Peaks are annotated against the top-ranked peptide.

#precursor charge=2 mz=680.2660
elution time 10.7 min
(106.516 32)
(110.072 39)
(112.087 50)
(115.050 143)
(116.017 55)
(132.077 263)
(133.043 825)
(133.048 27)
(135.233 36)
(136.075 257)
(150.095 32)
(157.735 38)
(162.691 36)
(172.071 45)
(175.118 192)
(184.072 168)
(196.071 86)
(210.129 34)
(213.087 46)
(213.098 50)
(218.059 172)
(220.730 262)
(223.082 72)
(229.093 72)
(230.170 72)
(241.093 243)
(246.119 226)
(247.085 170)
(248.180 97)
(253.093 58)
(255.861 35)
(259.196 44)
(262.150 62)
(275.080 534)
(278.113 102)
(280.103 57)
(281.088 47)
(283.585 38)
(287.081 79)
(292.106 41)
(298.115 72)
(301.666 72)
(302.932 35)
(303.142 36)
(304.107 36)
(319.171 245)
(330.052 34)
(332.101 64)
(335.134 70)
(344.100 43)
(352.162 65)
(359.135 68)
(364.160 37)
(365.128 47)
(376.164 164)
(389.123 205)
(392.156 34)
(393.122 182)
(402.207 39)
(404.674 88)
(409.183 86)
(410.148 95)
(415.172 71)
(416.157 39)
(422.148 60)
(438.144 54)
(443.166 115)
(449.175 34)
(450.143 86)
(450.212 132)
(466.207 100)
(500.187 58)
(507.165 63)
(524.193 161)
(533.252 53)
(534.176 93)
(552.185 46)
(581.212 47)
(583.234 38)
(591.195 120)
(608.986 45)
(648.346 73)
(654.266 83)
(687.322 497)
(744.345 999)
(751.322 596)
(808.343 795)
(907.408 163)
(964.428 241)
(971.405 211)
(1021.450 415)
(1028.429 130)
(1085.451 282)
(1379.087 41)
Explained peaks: y1 (175.118), y2 (262.150), y3 (319.171), y4 (466.207), y6 (654.266), y7 (751.322), y7 2+ (376.164), y8 (808.343), y8 2+ (404.674), y9 (971.405), y10 (1028.429), y11 (1085.451), b2 (115.050), b3 (275.080), b4 (332.101), b5 (389.123), b6 (552.185), y4-CH4SO (402.207), y4-NH3 (449.175), y5-CH4SO (533.252), y7-CH4SO (687.322), y8-CH4SO (744.345), y9-CH4SO (907.408), y10-CH4SO (964.428), y11-CH4SO (1021.450), b6-H2O (534.176), b7-H2O (591.195), a3 (247.085), a4 (304.107), a6 (524.193), internal-GGY (278.113), internal-GGYG (335.134), internal-GMM[Oxidation]G (393.122), internal-C[Carbamidomethyl]GGY (438.144), Imm-R-NH3 (112.087), Imm-C(cam) (133.043), Imm-Y (136.075)
Suggested sequence: GGC[Carbamidomethyl]GGYGPGMM[Oxidation]GSR
Probability correct: 55%
Runners-up: GGC[Carbamidomethyl]GGYGPGM[Oxidation]MGSR 40%
Too few site-determining ions to place the modification firmly.
Precursor neutral mass: 1358.517 Da

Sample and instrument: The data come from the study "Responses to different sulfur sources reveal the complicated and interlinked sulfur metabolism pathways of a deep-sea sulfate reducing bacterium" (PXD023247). Sampled organism(s): Oceanidesulfovibrio marinus. The sample: run type: fraction series; strain: CS1; material: cells. The digest was prepared with trypsin. Acquisition details: instrument Q Exactive Plus, fragmentation HCD.